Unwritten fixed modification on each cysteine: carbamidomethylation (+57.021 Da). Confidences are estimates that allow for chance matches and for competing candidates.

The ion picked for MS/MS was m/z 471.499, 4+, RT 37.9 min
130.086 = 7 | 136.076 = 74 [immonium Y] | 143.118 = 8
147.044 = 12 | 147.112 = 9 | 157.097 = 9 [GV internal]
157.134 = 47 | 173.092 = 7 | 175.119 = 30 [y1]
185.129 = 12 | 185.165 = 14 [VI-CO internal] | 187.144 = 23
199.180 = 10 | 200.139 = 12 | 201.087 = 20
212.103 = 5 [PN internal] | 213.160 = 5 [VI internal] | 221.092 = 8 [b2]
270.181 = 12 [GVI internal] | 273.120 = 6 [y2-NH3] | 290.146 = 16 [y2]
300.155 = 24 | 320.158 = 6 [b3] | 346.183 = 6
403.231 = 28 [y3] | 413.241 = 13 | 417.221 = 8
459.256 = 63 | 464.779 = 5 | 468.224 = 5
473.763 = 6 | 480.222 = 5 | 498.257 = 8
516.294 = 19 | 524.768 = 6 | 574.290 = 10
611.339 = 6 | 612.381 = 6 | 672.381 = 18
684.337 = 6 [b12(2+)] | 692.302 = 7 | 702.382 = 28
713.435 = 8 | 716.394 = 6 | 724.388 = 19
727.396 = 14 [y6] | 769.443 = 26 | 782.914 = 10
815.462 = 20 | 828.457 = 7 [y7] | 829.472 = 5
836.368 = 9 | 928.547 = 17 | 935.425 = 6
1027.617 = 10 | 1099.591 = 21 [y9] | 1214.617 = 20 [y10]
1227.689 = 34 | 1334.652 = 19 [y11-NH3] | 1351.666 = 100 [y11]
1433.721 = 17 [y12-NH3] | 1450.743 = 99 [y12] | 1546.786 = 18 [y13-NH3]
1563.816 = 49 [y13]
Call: YGVIVHDRDTPNLIDR (0.99)
Modifications: none; Theoretical neutral mass: 1881.9697 Da; Cleavages seen: 12 of 15; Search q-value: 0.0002; Protein: Mannose-1-phosphate guanyltransferase (MPG1, O93827); Observed mass: 1881.967 Da; Order taken from the database: Y1-G2, R8-D9, P11-N12
Further peaks fit a co-eluting peptide: AIAEVLLKDPNTK (3+), giving 147.11 y1, 185.13 b2, 459.26 y4, 702.38 y6, 815.46 y7, 928.55 y8, 1027.62 y9, 1227.69 y11

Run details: Taxon: Candida albicans. Experimental condition: strain: T0; genotype: wild type; material: cells; medium: YPD; time: exponential phase (OD 1.0-1.5). Proteolytic enzyme: trypsin. The mass spectrometer used for acquisition was Q Exactive.